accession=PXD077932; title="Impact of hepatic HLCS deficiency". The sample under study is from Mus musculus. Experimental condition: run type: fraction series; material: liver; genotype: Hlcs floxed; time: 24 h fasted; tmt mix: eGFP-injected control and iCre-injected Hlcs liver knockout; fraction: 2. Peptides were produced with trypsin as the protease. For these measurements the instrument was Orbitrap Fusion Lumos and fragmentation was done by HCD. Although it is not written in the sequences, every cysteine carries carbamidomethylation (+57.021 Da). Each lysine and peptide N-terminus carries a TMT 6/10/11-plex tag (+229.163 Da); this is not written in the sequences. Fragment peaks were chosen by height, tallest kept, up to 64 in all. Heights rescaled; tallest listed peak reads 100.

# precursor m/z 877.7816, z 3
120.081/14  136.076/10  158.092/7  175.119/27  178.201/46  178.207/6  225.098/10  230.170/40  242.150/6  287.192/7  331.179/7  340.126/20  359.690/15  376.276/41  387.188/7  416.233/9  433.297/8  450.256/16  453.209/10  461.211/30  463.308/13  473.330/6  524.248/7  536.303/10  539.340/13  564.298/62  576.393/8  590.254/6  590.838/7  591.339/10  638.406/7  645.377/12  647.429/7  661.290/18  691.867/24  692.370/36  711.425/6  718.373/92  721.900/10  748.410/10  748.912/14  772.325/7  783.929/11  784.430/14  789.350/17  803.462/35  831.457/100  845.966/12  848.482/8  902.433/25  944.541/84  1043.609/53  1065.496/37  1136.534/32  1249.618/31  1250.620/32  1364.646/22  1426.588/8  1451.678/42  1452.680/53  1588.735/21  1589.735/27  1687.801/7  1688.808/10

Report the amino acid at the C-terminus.
R, arginine.

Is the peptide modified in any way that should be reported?
No reportable modification.

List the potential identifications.
- GYNPGLLVHSDLAYLQAEGGGDR - very high, 99%

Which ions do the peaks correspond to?
immonium Y (136.076); y1-NH3 (158.092); y1 (175.119); int(HS) (225.098); cleaved tag (230.170); int(LQ) (242.150); b1 (287.192); int(HSD) (340.126); int(SDLA) (387.188); b2 (450.256); int(HSDL) (453.209); y5 (461.211); y10-H2O^2 (524.248); a3 (536.303); b3 (564.298); y6 (590.254); b9^2 (590.838); b9^2 iso1 (591.339); y7 (661.290); b11^2 (691.867); b11^2 iso1 (692.370); b5 (718.373); b12^2 (748.410); b12^2 iso1 (748.912); y8-NH3 (772.325); b13^2 (783.929); b13^2 iso1 (784.430); y8 (789.350); a6 (803.462); b6 (831.457); y9 (902.433); b7 (944.541); b8 (1043.609); y10 (1065.496); y11 (1136.534); y12 (1249.618); y12 iso1 (1250.620); y13 (1364.646); y14 (1451.678); y14 iso1 (1452.680); y15 (1588.735); y15 iso1 (1589.735); y16 (1687.801); y16 iso1 (1688.808)

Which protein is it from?
Nuclear factor NF-kappa-B p105 subunit (Nfkb1, P25799), residues 162 to 184.

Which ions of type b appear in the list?
b1, b2, b3, b5, b6, b7, b8, b9, b11, b12 and b13.